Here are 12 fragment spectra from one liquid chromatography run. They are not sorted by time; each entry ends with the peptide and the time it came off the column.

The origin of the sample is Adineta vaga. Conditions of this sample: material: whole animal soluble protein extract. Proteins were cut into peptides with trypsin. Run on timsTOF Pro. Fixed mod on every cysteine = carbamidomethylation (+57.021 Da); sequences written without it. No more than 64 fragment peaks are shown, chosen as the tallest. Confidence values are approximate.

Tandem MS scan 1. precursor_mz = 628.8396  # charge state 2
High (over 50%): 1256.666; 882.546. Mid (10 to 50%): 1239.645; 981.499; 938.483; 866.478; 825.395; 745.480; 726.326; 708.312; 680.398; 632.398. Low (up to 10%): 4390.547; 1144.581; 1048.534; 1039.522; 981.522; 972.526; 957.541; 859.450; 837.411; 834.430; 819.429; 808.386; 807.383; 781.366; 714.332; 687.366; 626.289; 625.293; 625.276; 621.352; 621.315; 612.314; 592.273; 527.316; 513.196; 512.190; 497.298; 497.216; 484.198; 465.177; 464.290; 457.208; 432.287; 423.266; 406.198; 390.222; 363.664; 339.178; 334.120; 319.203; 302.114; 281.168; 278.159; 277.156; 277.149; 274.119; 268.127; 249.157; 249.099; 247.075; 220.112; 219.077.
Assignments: 219.077 = a(2), 247.075 = b(2), 319.203 = y(3), 363.664 = b(6)^2+, 432.287 = y(4), 484.198 = a(4), 497.298 = y(9)-NH3^2+, 512.190 = b(4), 625.276 = b(5), 632.398 = y(6), 708.312 = b(6)-H2O, 726.326 = b(6), 745.480 = y(7), 807.383 = b(7)-H2O, 825.395 = b(7), 882.546 = y(8), 938.483 = b(8), 1039.522 = b(9), 1256.666 = precursor
Possible identities:
1) DMQHLTVLTAK	0.99
Recorded at 39.2 min

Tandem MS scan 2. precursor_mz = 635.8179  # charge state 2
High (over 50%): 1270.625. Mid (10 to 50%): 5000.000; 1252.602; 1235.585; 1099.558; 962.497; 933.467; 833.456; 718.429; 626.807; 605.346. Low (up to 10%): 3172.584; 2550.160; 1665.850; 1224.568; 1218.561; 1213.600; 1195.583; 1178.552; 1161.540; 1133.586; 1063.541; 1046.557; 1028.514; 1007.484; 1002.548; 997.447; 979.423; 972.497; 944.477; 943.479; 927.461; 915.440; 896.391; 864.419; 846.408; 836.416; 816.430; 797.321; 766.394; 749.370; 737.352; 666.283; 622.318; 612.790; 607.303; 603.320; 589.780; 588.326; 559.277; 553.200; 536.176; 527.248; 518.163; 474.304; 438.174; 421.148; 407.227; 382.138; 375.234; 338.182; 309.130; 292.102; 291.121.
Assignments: 291.121 = b(3)-H2O, 292.102 = b(3)-NH3, 309.130 = b(3), 375.234 = y(3), 382.138 = internal-HED, 421.148 = b(4)-NH3, 438.174 = b(4), 474.304 = y(4), 536.176 = b(5)-NH3, 553.200 = b(5), 605.346 = y(5), 607.303 = y(10)^2+, 626.807 = precursor-H2O^2+, 666.283 = b(6), 718.429 = y(6), 797.321 = b(7), 816.430 = y(7)-NH3, 833.456 = y(7), 896.391 = b(8), 962.497 = y(8), 979.423 = b(9)-H2O, 997.447 = b(9), 1099.558 = y(9), 1195.583 = y(10)-H2O, 1213.600 = y(10), 1270.625 = precursor
Possible identities:
1) GNHEDIMVTVR	0.99
Recorded at 25.9 min

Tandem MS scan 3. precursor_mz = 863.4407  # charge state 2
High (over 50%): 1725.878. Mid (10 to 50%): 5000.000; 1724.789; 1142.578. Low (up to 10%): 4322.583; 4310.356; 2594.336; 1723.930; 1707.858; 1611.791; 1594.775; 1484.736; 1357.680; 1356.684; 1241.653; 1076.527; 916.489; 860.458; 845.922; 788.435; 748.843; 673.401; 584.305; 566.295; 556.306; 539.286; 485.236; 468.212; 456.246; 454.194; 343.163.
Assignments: 343.163 = internal-QDV, 468.212 = b(4)-NH3, 485.236 = b(4), 566.295 = b(5)-H2O, 584.305 = b(5), 673.401 = y(5), 788.435 = y(6), 916.489 = y(8), 1142.578 = y(10), 1241.653 = y(11), 1356.684 = y(12), 1357.680 = y(12) isotope, 1484.736 = y(13), 1594.775 = y(14)-H2O, 1725.878 = precursor
Possible identities:
1) IQQDVPEGADQIEKR	0.99
Recorded at 28.3 min

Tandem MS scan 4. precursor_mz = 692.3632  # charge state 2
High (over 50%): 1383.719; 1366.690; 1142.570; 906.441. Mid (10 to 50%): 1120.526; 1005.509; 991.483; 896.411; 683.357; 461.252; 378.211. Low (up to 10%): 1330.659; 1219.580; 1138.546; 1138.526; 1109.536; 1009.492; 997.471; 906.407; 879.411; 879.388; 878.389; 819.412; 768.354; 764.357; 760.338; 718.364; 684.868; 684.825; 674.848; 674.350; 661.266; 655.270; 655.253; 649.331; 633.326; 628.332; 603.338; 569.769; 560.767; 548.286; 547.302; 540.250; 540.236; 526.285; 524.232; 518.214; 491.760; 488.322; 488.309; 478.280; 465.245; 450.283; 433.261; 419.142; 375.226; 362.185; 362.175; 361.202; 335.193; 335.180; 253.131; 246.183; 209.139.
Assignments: 246.183 = y(2), 361.202 = b(3)-H2O, 362.185 = b(3)-NH3, 375.226 = y(3), 419.142 = internal-STDD, 450.283 = a(4), 461.252 = b(4)-NH3, 478.280 = b(4), 488.309 = y(4), 547.302 = b(5)-H2O, 548.286 = b(5)-NH3, 560.767 = b(10)-H2O^2+, 569.769 = b(10)^2+, 603.338 = y(5), 628.332 = y(11)^2+, 649.331 = b(6)-NH3, 683.357 = precursor-H2O^2+, 718.364 = y(6), 764.357 = b(7)-NH3, 819.412 = y(7), 878.389 = b(8)-H2O, 879.388 = b(8)-NH3, 896.411 = b(8), 906.441 = y(8), 991.483 = b(9)-H2O, 1005.509 = y(9), 1009.492 = b(9), 1120.526 = b(10)-H2O, 1138.546 = b(10), 1142.570 = y(10), 1219.580 = b(11)-H2O, 1383.719 = precursor
Possible identities:
1) QIHVSTDDIEVK	0.99
Recorded at 35.7 min

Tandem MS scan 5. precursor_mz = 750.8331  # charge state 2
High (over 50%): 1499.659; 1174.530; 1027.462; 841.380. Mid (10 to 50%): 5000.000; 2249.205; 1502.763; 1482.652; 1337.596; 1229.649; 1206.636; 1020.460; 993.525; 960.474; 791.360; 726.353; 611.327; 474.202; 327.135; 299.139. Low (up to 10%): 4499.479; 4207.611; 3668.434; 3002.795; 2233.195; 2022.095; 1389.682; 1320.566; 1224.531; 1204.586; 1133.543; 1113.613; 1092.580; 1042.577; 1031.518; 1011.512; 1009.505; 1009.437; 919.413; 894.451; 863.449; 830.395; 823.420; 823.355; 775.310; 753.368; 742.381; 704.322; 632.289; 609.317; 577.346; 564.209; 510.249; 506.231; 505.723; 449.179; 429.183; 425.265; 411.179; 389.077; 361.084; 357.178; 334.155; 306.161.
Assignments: 299.139 = a(2), 306.161 = internal-FW-CO, 327.135 = b(2), 334.155 = internal-FW, 425.265 = y(3), 449.179 = internal-FWD, 474.202 = b(3), 505.723 = y(8)-NH3^2+, 564.209 = internal-FWDD, 611.327 = y(5), 726.353 = y(6), 775.310 = b(5), 841.380 = y(7), 1027.462 = y(8), 1174.530 = y(9), 1320.566 = y(10)-NH3, 1337.596 = y(10)
Possible identities:
1) YYFWDDGEHLR	0.99
Recorded at 54.2 min

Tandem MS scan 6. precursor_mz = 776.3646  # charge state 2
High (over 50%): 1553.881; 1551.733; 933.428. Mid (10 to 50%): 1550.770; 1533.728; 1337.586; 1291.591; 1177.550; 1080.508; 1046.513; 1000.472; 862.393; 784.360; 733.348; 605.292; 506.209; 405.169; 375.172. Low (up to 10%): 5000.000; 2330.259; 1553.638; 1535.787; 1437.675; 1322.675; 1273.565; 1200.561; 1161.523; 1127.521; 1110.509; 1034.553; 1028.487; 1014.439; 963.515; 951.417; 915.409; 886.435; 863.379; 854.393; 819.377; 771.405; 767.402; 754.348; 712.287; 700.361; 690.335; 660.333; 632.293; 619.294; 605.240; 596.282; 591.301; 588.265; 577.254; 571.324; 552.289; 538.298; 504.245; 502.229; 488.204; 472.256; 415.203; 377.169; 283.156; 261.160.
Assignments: 375.172 = b(3), 488.204 = b(4)-H2O, 504.245 = y(5), 506.209 = b(4), 588.265 = y(6)-NH3, 591.301 = a(5), 605.292 = y(6), 619.294 = b(5), 690.335 = b(6), 733.348 = y(7), 819.377 = b(7), 862.393 = y(8), 915.409 = y(9)-H2O, 933.428 = y(9), 1046.513 = y(10), 1177.550 = y(11), 1337.586 = y(12)
Possible identities:
1) TLCMIAEQTDGQGK	0.99
Recorded at 35.6 min

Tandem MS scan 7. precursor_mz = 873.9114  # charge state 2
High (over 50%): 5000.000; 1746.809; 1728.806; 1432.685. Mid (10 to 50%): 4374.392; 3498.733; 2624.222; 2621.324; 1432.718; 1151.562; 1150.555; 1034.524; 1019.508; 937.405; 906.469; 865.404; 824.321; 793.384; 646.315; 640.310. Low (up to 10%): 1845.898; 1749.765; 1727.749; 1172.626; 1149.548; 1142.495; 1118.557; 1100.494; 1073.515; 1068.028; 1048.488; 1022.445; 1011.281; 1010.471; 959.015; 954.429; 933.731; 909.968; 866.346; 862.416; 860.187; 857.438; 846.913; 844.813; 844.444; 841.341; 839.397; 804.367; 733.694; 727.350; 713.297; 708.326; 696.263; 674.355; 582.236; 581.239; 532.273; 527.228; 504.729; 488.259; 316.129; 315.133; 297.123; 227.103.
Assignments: 297.123 = b(3)-H2O, 315.133 = b(3), 527.228 = internal-PWDQ, 532.273 = y(4), 581.239 = b(5)-NH3, 640.310 = internal-PWDQI, 646.315 = y(5), 696.263 = b(6)-NH3, 708.326 = y(11)-NH3^2+, 713.297 = b(6), 793.384 = y(6), 824.321 = b(7)-NH3, 841.341 = b(7), 865.404 = precursor-NH3^2+, 906.469 = y(7), 937.405 = b(8)-NH3, 954.429 = b(8), 1034.524 = y(8), 1149.548 = y(9), 1432.685 = y(11), 1746.809 = precursor
Possible identities:
1) QGEPWDQIFNDIER	0.99
Recorded at 85.8 min

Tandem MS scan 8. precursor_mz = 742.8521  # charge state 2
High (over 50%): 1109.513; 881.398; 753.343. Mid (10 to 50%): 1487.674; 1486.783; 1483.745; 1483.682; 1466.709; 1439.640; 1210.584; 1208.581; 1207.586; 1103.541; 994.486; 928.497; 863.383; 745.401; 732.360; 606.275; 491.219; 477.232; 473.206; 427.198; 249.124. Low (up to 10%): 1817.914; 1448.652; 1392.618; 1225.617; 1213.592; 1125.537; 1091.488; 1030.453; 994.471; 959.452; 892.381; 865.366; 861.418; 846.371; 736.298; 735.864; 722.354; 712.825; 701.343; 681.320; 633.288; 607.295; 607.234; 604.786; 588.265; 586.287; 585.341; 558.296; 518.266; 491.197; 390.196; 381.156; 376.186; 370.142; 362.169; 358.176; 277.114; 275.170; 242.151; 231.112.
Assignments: 242.151 = internal-IQ, 249.124 = a(2), 275.170 = y(3), 277.114 = b(2), 358.176 = b(3)-H2O, 362.169 = internal-FVD, 376.186 = b(3), 390.196 = y(4), 473.206 = b(4)-H2O, 477.232 = y(5), 491.219 = b(4), 586.287 = b(5)-H2O, 588.265 = y(6)-H2O, 604.786 = y(11)^2+, 606.275 = y(6), 732.360 = b(6), 753.343 = y(7), 861.418 = b(7)-H2O, 863.383 = y(8)-H2O, 881.398 = y(8), 994.486 = y(9), 1091.488 = y(10)-H2O, 1109.513 = y(10), 1208.581 = y(11)
Possible identities:
1) EFVDIQFESDGAK	0.99
Recorded at 59.6 min

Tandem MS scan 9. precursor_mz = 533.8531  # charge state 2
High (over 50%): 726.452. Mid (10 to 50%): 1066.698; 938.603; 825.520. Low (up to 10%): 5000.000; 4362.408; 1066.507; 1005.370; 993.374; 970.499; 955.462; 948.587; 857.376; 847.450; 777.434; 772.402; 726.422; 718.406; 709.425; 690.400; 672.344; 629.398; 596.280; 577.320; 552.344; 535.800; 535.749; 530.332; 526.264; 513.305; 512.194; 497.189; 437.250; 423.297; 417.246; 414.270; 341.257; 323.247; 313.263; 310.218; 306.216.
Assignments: 313.263 = a(3), 323.247 = b(3)-H2O, 341.257 = b(3), 417.246 = y(3), 423.297 = internal-PVLI, 513.305 = y(4)-NH3, 530.332 = y(4), 629.398 = y(5), 709.425 = y(6)-NH3, 726.452 = y(6), 825.520 = y(7), 938.603 = y(8), 1066.698 = precursor
Possible identities:
1) KIVPVLIER	0.99
Recorded at 35.9 min

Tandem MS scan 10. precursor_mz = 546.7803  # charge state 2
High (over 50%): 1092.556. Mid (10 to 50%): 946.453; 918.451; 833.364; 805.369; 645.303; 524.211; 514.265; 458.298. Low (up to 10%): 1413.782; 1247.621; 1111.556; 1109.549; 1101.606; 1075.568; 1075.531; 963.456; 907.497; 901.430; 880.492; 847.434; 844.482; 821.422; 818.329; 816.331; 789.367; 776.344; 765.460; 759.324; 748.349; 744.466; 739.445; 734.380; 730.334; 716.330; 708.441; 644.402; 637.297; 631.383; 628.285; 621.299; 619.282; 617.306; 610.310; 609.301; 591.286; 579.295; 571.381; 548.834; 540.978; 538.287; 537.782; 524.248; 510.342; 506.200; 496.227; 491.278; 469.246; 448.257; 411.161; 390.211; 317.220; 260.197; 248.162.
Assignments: 260.197 = y(2), 317.220 = y(3), 448.257 = y(4), 514.265 = b(4), 537.782 = precursor-H2O^2+, 579.295 = y(5), 617.306 = a(5), 628.285 = b(5)-NH3, 645.303 = b(5), 748.349 = a(6), 759.324 = b(6)-NH3, 776.344 = b(6), 805.369 = a(7), 816.331 = b(7)-NH3, 821.422 = y(7), 833.364 = b(7), 918.451 = y(8)-H2O, 946.453 = b(8), 1092.556 = precursor
Possible identities:
1) RDLEMMGLK	0.99
Recorded at 33.7 min

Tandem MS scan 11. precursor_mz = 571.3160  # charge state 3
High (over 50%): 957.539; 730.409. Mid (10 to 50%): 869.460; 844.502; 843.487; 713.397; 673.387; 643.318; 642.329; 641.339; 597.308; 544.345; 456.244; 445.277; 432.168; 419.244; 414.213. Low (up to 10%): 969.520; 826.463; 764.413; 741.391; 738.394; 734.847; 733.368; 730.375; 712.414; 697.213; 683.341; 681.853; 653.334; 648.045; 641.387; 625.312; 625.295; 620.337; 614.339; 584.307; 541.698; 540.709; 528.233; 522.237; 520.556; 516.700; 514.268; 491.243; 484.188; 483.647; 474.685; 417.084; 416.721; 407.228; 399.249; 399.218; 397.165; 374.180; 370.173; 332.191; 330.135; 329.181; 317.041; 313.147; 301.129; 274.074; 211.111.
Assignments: 211.111 = b(2)-H2O, 301.129 = internal-NW, 332.191 = y(3), 414.213 = internal-INW, 445.277 = y(4), 456.244 = b(4), 544.345 = y(5), 620.337 = y(11)-NH3^2+, 625.295 = b(5)-NH3, 642.329 = b(5), 673.387 = y(6), 730.409 = y(7), 738.394 = b(6)-NH3, 826.463 = y(8)-NH3, 843.487 = y(8), 869.460 = b(7), 957.539 = y(9)
Possible identities:
1) DLINWINIGEVLGQK	0.99
Recorded at 97.1 min

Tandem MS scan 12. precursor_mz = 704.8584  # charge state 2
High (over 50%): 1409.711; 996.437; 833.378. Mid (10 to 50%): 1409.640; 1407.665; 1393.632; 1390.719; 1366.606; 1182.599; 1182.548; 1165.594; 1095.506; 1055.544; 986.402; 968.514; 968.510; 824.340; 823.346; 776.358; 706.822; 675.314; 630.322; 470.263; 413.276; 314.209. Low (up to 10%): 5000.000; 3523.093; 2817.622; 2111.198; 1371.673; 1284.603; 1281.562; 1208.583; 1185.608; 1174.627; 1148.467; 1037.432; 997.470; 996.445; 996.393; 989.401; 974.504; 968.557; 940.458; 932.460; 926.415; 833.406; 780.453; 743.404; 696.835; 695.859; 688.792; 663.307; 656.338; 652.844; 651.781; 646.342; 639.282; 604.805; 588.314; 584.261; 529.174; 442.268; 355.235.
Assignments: 314.209 = b(3), 413.276 = b(4), 604.805 = y(10)^2+, 675.314 = y(5), 695.859 = precursor-H2O^2+, 776.358 = y(6), 833.378 = y(7), 996.437 = y(8), 1095.506 = y(9), 1208.583 = y(10)
Possible identities:
1) SLLVYGTDEQQR	0.99
Recorded at 39.3 min